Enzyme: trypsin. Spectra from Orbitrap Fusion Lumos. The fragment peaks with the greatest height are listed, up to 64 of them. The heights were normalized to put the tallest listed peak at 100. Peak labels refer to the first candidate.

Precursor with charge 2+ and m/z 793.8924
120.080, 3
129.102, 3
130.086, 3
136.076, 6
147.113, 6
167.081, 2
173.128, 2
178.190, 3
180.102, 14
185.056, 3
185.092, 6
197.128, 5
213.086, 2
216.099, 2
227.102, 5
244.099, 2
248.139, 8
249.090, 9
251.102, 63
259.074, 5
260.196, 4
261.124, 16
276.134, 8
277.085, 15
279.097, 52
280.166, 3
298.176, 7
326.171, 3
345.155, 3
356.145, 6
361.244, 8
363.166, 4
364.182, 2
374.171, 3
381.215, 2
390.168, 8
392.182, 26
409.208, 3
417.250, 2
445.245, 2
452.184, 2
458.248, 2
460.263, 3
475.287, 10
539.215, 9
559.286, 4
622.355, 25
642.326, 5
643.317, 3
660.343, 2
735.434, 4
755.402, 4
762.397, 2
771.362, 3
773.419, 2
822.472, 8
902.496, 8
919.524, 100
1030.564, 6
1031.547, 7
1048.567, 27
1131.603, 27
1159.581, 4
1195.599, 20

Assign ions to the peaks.
147.113 [y1], 260.196 [y2], 361.244 [y3], 475.287 [y4], 622.355 [y5], 735.434 [y6], 822.472 [y7], 919.524 [y8], 460.263 [y8++], 1048.567 [y9], 1195.599 [y10], 279.097 [b2], 392.182 [b3], 539.215 [b4], 129.102 [y1-H2O], 130.086 [y1-NH3], 902.496 [y8-NH3], 1030.564 [y9-H2O], 1031.547 [y9-NH3], 1131.603 [y10-CH4SO], 374.171 [b3-H2O], 251.102 [a2], 364.182 [a3], 167.081 [PS-H2O internal], 185.092 [PS internal], 216.099 [NT internal], 227.102 [EP internal], 249.090 [M[+15.9949]E-CO internal], 259.074 [M[+15.9949]E-H2O internal], 261.124 [IM[+15.9949] internal], 277.085 [M[+15.9949]E internal], 280.166 [PSI-H2O internal], 298.176 [PSI internal], 345.155 [FNT-H2O internal], 363.166 [FNT internal], 390.168 [IM[+15.9949]E internal], 445.245 [PSIF internal], 559.286 [PSIFN internal], 120.080 [immonium F], 136.076 [immonium Y]

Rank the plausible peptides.
DYIM[+15.9949]EPSIFNTLK
Match confidence: 99%
Other possibilities: none in contention

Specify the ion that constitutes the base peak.
The peak at m/z 919.524 is assigned to y8, which represents the last 8 residues (PSIFNTLK), charge 1+.

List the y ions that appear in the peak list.
y1, y2, y3, y4, y5, y6, y7, y8, y9 and y10.

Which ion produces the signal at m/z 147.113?
m/z 147.113 corresponds to y1, i.e. the last residue (K), charge 1+.